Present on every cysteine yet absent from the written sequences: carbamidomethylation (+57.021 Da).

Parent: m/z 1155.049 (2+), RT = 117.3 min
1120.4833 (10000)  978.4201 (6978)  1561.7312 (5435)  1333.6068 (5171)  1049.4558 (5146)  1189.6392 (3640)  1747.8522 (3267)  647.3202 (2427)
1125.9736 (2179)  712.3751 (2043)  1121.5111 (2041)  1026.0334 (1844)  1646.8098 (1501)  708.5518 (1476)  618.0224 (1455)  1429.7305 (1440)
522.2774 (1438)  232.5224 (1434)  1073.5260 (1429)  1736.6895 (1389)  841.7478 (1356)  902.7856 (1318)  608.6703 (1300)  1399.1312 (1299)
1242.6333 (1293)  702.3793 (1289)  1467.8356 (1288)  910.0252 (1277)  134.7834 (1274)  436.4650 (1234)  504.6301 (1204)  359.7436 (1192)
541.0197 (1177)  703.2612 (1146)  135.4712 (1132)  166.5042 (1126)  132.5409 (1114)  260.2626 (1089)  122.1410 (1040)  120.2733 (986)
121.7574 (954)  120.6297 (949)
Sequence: AIFTESVK(succ)NVAAGCNPM(ox)DLR, 90%
Formula: C97H157N27O34S2
Calculated mass: 2308.0828 Da
Explained intensity: 43%
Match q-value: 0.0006
Organism: Saccharomyces cerevisiae
Measured neutral mass: 2308.083 Da
Order not fixed by the main ion series: A1-V7, N9-V10, G13-N15, P16-R20
Peak assignments: y5 647.3202, y8 978.4201, y9 1049.4558, y10 1120.4833, y12 1333.6068, y13 1561.7312, b9-NH3 1073.5260, b11-H2O 1242.6333

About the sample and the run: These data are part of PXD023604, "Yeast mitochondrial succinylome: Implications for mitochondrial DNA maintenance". The origin of the sample is Saccharomyces cerevisiae. Experimental condition: material: mitochondria (mitoplasts); genotype: wild type; extract: anti-succinyllysine enrichment. The digest was prepared with trypsin. How were the spectra acquired? On LTQ Orbitrap Elite, using HCD.